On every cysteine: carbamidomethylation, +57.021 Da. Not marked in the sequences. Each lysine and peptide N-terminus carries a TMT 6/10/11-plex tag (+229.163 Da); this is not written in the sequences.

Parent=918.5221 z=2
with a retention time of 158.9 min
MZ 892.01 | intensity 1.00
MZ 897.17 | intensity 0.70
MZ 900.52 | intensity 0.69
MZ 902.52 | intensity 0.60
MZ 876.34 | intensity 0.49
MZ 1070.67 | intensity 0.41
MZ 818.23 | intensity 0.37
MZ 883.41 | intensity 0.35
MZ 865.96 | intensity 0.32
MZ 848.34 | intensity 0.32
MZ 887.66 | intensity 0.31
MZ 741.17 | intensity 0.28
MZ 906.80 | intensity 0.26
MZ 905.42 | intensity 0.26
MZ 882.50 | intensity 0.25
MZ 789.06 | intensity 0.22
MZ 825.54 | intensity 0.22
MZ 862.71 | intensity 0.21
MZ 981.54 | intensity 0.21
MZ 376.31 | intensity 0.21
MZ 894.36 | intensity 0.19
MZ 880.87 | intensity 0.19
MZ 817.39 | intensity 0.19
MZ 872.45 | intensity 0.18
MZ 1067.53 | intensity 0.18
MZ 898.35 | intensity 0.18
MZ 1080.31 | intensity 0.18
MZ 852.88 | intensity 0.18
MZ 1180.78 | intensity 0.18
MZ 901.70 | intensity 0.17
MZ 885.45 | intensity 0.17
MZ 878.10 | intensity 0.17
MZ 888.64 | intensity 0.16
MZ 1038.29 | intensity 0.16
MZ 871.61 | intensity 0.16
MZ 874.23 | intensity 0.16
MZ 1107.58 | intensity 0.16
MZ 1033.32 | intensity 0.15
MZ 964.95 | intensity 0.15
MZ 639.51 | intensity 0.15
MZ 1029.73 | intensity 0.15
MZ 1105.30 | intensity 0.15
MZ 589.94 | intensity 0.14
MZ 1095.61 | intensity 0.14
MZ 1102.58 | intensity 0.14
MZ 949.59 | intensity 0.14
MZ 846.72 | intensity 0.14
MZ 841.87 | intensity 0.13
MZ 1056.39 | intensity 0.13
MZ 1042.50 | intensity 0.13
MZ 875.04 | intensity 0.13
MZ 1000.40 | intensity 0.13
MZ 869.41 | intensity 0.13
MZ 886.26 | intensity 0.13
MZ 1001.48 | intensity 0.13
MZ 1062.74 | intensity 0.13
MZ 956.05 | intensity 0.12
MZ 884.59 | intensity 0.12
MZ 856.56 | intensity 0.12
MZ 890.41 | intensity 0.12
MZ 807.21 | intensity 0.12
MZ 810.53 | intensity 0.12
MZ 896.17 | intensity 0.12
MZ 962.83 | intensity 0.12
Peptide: ETLAYFIYMVK (confidence 0.55); or SGFEGM(+15.99)FTKK with an M+1 precursor (confidence 0.05)
Annotation, taking the likeliest candidate: y1 at 376.31; y5 at 882.50; y6 at 1029.73; b7 at 1067.53

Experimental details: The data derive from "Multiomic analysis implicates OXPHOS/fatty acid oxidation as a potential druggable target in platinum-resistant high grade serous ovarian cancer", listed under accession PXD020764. Material from Homo sapiens was analysed. Proteolysis: trypsin. Instrument: Orbitrap Fusion, CID. Fragment m/z values are accurate only to about 0.5.